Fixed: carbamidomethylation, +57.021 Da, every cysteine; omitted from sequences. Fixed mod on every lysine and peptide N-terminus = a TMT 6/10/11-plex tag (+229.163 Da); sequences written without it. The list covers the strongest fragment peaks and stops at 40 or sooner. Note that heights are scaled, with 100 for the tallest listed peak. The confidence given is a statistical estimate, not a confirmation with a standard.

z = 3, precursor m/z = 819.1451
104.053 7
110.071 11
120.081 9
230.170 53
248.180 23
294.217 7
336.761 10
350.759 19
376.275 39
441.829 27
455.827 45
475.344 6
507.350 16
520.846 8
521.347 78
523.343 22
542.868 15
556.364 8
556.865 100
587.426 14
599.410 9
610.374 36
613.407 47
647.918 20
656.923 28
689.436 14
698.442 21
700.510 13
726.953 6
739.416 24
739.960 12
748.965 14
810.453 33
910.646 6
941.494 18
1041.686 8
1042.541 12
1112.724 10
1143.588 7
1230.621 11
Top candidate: KLPLMALSTTMAESFK
Probability: 99%
Modified residues: only the fixed ones
Mass error: -2.6 ppm
Explained intensity: 81%
Backbone bonds with an ion: 14 of 15
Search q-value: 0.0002
Measured neutral mass: 2454.413 Da
Labelled peaks:
104.053 7 M immonium
110.071 11 n/a
120.081 9 F immonium
230.170 53 whole tag
248.180 23 n/a
294.217 7 b_1²⁺
336.761 10 n/a
350.759 19 b_2²⁺
376.275 39 y_1
441.829 27 n/a
455.827 45 b_4²⁺
475.344 6 n/a
507.350 16 n/a
520.846 8 n/a
521.347 78 b_5²⁺
523.343 22 y_2
542.868 15 n/a
556.364 8 n/a
556.865 100 b_6²⁺
587.426 14 b_1
599.410 9 n/a
610.374 36 y_3
613.407 47 b_7²⁺
647.918 20 b_8-H2O²⁺
656.923 28 b_8²⁺
689.436 14 n/a
698.442 21 b_9-H2O²⁺
700.510 13 b_2
726.953 6 n/a
739.416 24 y_4
739.960 12 n/a
748.965 14 b_10-H2O²⁺
810.453 33 y_5
910.646 6 b_4
941.494 18 y_6
1041.686 8 b_5
1042.541 12 y_7
1112.724 10 b_6
1143.588 7 y_8
1230.621 11 y_9

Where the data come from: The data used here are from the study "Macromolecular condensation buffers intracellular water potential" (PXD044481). The sample was taken from Mus musculus. The sample: material: primary lung fibroblasts; tmt channels: control, hypoosmotic, hyperosmotic, low temperature, high temperature (duplicates) mixed in one run. Proteins were subjected to digestion with trypsin. How were the spectra acquired? On Q Exactive, using HCD.